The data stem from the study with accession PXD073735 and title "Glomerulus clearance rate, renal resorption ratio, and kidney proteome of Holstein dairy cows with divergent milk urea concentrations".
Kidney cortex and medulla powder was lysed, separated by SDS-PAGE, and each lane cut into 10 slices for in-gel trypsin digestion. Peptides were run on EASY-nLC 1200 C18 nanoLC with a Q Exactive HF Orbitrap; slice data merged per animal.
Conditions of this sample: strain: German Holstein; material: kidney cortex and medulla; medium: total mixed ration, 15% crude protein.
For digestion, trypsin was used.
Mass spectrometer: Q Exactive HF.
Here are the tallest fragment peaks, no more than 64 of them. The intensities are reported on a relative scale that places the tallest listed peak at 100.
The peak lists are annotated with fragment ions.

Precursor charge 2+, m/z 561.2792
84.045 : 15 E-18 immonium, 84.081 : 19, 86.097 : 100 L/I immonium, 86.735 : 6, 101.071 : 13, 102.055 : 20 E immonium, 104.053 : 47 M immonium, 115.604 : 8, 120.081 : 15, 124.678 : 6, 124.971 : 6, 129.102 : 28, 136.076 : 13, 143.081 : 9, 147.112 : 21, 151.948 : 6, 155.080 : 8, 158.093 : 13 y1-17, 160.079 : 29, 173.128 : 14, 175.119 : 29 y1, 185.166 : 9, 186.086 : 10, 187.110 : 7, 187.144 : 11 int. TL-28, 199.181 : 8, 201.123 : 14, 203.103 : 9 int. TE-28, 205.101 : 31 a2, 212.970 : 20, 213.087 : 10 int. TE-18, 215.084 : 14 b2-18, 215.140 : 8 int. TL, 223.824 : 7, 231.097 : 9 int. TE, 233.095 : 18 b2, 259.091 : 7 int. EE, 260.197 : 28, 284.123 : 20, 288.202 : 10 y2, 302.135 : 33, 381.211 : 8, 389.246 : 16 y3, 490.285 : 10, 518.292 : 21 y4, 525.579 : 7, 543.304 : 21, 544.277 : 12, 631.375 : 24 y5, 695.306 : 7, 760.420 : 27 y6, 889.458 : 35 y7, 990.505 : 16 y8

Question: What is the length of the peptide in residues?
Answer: Peptide length = 9 residues.

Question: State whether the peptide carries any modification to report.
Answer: No modification to report.

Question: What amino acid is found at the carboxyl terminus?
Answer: R, arginine.

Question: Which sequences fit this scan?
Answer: MTEELETLR (99%)